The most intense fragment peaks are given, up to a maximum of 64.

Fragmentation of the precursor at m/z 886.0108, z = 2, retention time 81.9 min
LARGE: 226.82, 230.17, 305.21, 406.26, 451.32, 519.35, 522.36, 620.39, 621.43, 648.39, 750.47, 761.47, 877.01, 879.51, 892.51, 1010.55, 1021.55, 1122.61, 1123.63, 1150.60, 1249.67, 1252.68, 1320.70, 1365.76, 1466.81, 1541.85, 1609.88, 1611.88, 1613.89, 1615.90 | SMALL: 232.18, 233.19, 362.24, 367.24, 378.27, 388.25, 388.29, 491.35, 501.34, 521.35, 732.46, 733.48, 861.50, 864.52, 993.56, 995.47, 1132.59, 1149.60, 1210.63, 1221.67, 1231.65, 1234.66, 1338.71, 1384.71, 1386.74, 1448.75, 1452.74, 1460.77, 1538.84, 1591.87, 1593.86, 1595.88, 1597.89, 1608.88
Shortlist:
1. (+304.21)-TLELMEEVAK(+304.21) 99%
Modifications: a TMTpro tag on the N-terminus and a TMTpro tag on K10
Mass error: -1.3 ppm
Explained intensity: 70%
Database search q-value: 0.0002
Observed mass: 1770.007 Da
Interpreted peaks: 451.32 (y1), 522.36 (y2), 621.43 (y3), 750.47 (y4), 879.51 (y5), 1010.55 (y6), 1123.63 (y7), 1252.68 (y8), 1365.76 (y9), 406.26 (b1), 519.35 (b2), 648.39 (b3), 761.47 (b4), 892.51 (b5), 1021.55 (b6), 1150.60 (b7), 1249.67 (b8), 1320.70 (b9), 732.46 (y4-H2O), 861.50 (y5-H2O), 1234.66 (y8-H2O), 501.34 (b2-H2O), 1132.59 (b7-H2O), 1231.65 (b8-H2O), 378.27 (a1), 491.35 (a2), 620.39 (a3), 733.48 (a4), 864.52 (a5), 993.56 (a6), 1122.61 (a7), 1221.67 (a8), 877.01 (precursor-H2O^2), 305.21 (whole tag)

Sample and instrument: The digesting enzyme was trypsin. The instrument used was Orbitrap Fusion Lumos.